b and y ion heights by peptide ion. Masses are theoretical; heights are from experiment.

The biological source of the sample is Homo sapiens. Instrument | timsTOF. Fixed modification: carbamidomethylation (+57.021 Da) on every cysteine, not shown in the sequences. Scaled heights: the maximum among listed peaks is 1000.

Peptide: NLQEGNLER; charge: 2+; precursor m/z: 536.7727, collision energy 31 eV
mass = 845.411, y = 420, annotation = y7
mass = 769.384, y = 205, annotation = b7
mass = 717.353, y = 1000, annotation = y6
mass = 588.310, y = 705, annotation = y5
mass = 542.257, y = 619, annotation = b5
mass = 531.289, y = 386, annotation = y4
mass = 356.193, y = 460, annotation = b3
mass = 304.162, y = 136, annotation = y2
mass = 228.134, y = 403, annotation = b2

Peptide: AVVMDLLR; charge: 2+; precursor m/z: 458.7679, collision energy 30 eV
mass = 845.491, y = 259, annotation = y7
mass = 746.423, y = 991, annotation = y6
mass = 647.354, y = 1000, annotation = y5
mass = 516.314, y = 978, annotation = y4
mass = 401.287, y = 919, annotation = y3
mass = 270.181, y = 362, annotation = b3

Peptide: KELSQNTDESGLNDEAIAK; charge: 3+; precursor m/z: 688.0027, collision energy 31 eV
mass = 1261.591, y = 617, annotation = y12
mass = 1189.533, y = 301, annotation = b11
mass = 1132.512, y = 466, annotation = b10
mass = 1017.521, y = 1000, annotation = y10
mass = 930.489, y = 150, annotation = y9
mass = 873.468, y = 714, annotation = y8
mass = 830.868, y = 406, annotation = b15^2
mass = 801.410, y = 414, annotation = b7
mass = 760.384, y = 556, annotation = y7
mass = 700.362, y = 421, annotation = b6
mass = 651.812, y = 586, annotation = b12^2
mass = 646.341, y = 699, annotation = y6
mass = 595.270, y = 586, annotation = b11^2
mass = 586.320, y = 98, annotation = b5
mass = 566.759, y = 263, annotation = b10^2
mass = 531.314, y = 248, annotation = y5
mass = 523.243, y = 602, annotation = b9^2
mass = 371.229, y = 414, annotation = b3
mass = 350.685, y = 692, annotation = b6^2
mass = 331.234, y = 489, annotation = y3